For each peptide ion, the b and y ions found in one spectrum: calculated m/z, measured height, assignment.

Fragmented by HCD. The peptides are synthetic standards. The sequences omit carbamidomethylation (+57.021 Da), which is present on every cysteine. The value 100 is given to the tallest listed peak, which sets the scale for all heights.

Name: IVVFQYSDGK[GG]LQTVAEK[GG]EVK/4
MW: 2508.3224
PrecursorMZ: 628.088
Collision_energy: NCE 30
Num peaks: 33
147.113 15 y1+
213.160 84 b2+
246.181 13 y2+
312.228 21 b3+
409.224 8 y6++
458.759 6 y7++
459.297 5 b4+
509.282 3 y8++
587.355 12 b5+
617.362 21 y4+
626.322 2 b10++
629.854 3 y10++
684.352 4 y16+++
733.374 10 y17+++
746.404 30 y5+
750.419 6 b6+
750.923 4 y11++
779.433 12 y12++
788.413 5 b19+++
797.417 3 b13++
799.420 3 y19+++
817.441 100 y6+
836.947 13 y13++
837.451 17 b7+
880.463 34 y14++
916.510 26 y7+
961.995 44 y15++
1009.499 4 b9+
1017.557 54 y8+
1026.024 13 y16++
1099.558 10 y17++
1145.616 11 y9+
1258.700 9 y10+

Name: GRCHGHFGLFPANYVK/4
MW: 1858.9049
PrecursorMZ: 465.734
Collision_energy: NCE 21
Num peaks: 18
147.113 2 y1+
246.181 1 y2+
341.496 3 b9+++
346.192 55 y6++
353.154 1 b6++
390.519 4 b10+++
409.245 2 y3+
419.727 4 y7++
426.688 2 b7++
455.198 20 b8++
511.741 100 b9++
523.287 15 y4+
585.275 65 b10++
594.325 15 y5+
669.320 2 b12++
691.377 57 y6+
726.341 2 b13++
838.446 2 y7+

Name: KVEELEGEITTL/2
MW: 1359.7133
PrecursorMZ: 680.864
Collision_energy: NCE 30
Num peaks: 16
132.102 23 y1+
228.171 3 b2+
233.150 100 y2+
334.197 17 y3+
357.213 9 b3+
364.695 3 b6++
457.727 6 b8++
486.256 8 b4+
564.793 17 b10++
599.340 15 b5+
728.383 21 b6+
785.404 12 b7+
914.447 85 b8+
1027.531 47 b9+
1128.578 23 b10+
1229.626 3 b11+

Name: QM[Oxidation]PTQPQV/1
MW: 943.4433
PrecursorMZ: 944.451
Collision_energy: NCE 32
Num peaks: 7
246.145 7 y2+
276.101 42 b2+
343.198 100 y3+
471.256 4 y4+
474.202 12 b4+
602.260 14 b5+
669.357 40 y6+